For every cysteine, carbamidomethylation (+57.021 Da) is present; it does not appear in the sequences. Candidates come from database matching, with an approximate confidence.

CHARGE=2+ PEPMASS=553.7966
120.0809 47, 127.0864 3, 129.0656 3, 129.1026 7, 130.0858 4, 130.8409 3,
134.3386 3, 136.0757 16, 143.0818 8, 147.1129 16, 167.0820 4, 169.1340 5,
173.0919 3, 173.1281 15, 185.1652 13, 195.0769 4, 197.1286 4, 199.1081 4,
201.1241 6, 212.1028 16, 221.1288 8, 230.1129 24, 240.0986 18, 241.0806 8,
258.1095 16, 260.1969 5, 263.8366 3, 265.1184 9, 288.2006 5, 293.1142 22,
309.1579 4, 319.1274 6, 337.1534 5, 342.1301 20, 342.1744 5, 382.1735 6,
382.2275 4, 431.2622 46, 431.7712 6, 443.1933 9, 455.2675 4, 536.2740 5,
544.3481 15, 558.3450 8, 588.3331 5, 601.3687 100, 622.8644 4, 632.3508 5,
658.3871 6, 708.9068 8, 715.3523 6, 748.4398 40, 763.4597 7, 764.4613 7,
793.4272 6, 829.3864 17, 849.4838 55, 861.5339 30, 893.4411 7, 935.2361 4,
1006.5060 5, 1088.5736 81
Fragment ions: 120.0809 = imm F | 129.1026 = y1-H2O | 130.0858 = y1-NH3 | 147.1129 = y1 | 230.1129 = a2 | 240.0986 = b2-H2O | 241.0806 = b2-NH3 | 258.1095 = b2 | 260.1969 = y2 | 342.1301 = b3-NH3 | 431.2622 = y4 | 544.3481 = y5 | 601.3687 = y6 | 715.3523 = b7-H2O | 748.4398 = y7 | 829.3864 = b8-H2O | 849.4838 = y8
Leading candidate: QETFGLGNIK
Match confidence: near certain
Mods: none
Elemental formula: C49H79N13O16
Share of listed intensity explained: 53%
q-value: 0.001
Protein match: DNA 3'-5' helicase (LOC113495803, A0A7E5VQL6)
Residues: 251-260
Taxon: Trichoplusia ni
Neutral mass: 1105.579 Da
Order taken from the database: Q1-E2, G7-N8

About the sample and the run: Organisms in this study: Spodoptera frugiperda and Trichoplusia ni. Sample conditions: strain: High Five; material: cells; extract: tryptic peptides, high pH reversed-phase prefractionated; method: MaxQuant Andromeda peak list, HCD FTMS. Proteolysis was carried out with trypsin. Fragments with a clear isotope pattern were recalculated as singly charged ions.